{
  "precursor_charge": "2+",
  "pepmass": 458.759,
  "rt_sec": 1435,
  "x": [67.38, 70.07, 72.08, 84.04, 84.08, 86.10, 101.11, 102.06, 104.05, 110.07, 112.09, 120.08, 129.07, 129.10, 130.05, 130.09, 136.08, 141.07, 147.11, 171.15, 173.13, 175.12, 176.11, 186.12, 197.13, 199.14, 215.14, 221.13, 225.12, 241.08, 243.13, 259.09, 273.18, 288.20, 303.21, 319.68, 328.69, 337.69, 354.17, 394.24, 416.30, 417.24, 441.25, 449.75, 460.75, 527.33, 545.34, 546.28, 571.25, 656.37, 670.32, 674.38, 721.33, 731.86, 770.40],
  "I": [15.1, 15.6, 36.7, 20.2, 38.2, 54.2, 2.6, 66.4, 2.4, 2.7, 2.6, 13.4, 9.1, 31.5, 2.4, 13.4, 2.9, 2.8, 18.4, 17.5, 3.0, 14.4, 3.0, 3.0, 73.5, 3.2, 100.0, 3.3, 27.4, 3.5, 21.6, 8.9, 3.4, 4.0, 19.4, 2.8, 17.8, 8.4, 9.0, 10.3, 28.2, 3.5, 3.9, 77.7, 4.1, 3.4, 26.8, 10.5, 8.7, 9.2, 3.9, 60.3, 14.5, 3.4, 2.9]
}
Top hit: ELEEIRK - 0.50 or ELEELRK - 0.50
Leucine and isoleucine cannot be told apart here.
Measured neutral mass: 915.503 Da
Marked peaks for the first candidate:
a_2: 215.14
p-H2O²⁺: 449.75
a_1: 102.06
y_5: 674.38
imm. L/I: 86.10
imm. K-NH3: 84.08
y_1-H2O: 129.10
y_3: 416.30
b_2-H2O: 225.12
y_4: 545.34
b_2: 243.13
imm. E-H2O: 84.04
y_2: 303.21
y_1: 147.11
y_5-H2O²⁺: 328.69
y_1-NH3: 130.09
y_6²⁺: 394.24
y_5-H2O: 656.37
b_3-H2O: 354.17
EE internal: 259.09
y_5²⁺: 337.69
EE-H2O internal: 241.08
y_4-H2O: 527.33
y_4²⁺: 273.18
b_6: 770.40
imm. K: 101.11
imm. R-NH3: 112.09

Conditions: The sample analysed here came from Homo sapiens. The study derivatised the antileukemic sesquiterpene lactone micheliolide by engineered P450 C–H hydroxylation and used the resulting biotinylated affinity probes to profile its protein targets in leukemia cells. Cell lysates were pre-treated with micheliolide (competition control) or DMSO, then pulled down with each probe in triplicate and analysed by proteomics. The sample: strain: M9-ENL1; material: cell lysate; extract: neutravidin pull-down with biotinylated micheliolide probe. Peptides were produced with trypsin as the protease. Instrument = Q Exactive Plus; fragmentation = HCD.